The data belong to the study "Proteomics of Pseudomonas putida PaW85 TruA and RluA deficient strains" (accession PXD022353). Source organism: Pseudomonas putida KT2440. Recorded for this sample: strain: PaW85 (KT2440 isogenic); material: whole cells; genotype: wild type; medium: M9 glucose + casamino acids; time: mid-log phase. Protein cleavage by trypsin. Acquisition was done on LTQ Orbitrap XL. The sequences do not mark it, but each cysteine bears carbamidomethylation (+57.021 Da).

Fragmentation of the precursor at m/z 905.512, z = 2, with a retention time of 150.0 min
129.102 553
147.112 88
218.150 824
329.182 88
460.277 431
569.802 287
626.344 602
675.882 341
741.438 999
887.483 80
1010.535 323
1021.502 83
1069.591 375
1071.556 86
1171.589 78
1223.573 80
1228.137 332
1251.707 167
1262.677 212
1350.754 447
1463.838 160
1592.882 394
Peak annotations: 147.112 [y1 +K]; 218.150 [y2 +A]; 460.277 [y4 +LE]; 1069.591 [y10]; 741.438 [b6]; 1010.535 [b9 +PGD]; 569.802 [b10++ +Q]; 626.344 [b11++ +L]; 1350.754 [b12 +V]; 675.882 [b12++]; 1463.838 [b13 +L]; 1592.882 [b14 +E]; 129.102 [y1-H2O]; 329.182 [y3-H2O]
Sequences that fit:
#1 FRQPVLPGDQLVLEAK	0.99
Mods: none
Explained intensity: 84%
Bond coverage: 8 of 15
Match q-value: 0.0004
Protein match: 3-hydroxyacyl-[acyl-carrier-protein] dehydratase FabZ (fabZ, Q88MG9)
Protein positions: 97-112
Organism: Pseudomonas putida
Measured neutral mass: 1809.009 Da
Order taken from the database: F1-L6, P7-D9